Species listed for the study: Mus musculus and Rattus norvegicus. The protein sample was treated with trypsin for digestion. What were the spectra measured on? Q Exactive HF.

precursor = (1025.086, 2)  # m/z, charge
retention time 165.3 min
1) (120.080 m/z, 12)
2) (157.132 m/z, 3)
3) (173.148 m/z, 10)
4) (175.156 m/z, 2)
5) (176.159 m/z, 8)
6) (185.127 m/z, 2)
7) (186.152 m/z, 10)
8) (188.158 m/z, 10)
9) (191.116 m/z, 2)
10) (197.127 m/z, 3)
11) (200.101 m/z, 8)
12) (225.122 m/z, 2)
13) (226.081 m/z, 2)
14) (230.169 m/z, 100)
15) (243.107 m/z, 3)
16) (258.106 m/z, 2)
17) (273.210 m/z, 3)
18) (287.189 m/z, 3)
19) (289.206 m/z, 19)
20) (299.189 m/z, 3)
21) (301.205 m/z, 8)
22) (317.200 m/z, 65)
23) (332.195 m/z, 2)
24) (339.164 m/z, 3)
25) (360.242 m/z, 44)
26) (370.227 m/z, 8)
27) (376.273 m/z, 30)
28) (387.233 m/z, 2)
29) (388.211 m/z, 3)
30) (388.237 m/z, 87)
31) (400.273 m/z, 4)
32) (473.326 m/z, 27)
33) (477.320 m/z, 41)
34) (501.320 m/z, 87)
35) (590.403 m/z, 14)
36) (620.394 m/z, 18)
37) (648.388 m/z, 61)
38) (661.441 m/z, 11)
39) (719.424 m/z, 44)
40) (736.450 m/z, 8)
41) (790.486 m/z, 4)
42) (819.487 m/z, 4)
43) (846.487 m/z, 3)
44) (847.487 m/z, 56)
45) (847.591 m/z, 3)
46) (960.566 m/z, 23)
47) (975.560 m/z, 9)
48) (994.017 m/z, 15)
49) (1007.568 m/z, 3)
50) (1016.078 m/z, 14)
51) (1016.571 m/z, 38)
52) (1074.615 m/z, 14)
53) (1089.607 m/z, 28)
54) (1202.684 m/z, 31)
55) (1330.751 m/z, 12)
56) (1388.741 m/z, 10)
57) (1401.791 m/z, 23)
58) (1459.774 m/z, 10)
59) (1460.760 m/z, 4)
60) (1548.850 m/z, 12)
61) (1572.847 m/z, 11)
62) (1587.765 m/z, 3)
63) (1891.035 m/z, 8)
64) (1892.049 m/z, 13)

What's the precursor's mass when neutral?
M = (m/z − 1.00728) × 2 = 2048.157 Da.

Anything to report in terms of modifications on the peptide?
Yes. What should be reported: a TMT 6/10/11-plex tag on the N-terminus and a TMT 6/10/11-plex tag on K15.

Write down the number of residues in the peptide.
Residues: 15.

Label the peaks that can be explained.
376.273	y1
477.320	y2
590.403	y3
661.441	y4
790.486	y5
975.560	y7
1089.607	y8
1330.751	y10
1401.791	y11
1548.850	y12
317.200	b1
388.237	b2
501.320	b3
648.388	b4
719.424	b5
847.487	b6
960.566	b7
1074.615	b8
1388.741	b11
1459.774	b12
1572.847	b13
370.227	b2-H2O
289.206	a1
360.242	a2
473.326	a3
620.394	a4
819.487	a6
1016.078	prec-H2O 2+
1016.571	prec-NH3 2+
157.132	internal AL-CO
185.127	internal AL
200.101	internal AQ
243.107	internal NQ
258.106	internal GEA
332.195	internal ALF
120.080	F immonium
230.169	intact tag

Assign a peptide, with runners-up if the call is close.
[TMT6plex]-SALFAQLNQGEAITK[TMT6plex]
ID confidence: almost certain, 99%

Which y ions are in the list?
y1, y2, y3, y4, y5, y7, y8, y10, y11 and y12.

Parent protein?
Adenylyl cyclase-associated protein 2 (Cap2, Q9CYT6, Mus musculus), residues 261 to 275 (shared; other genes: 1).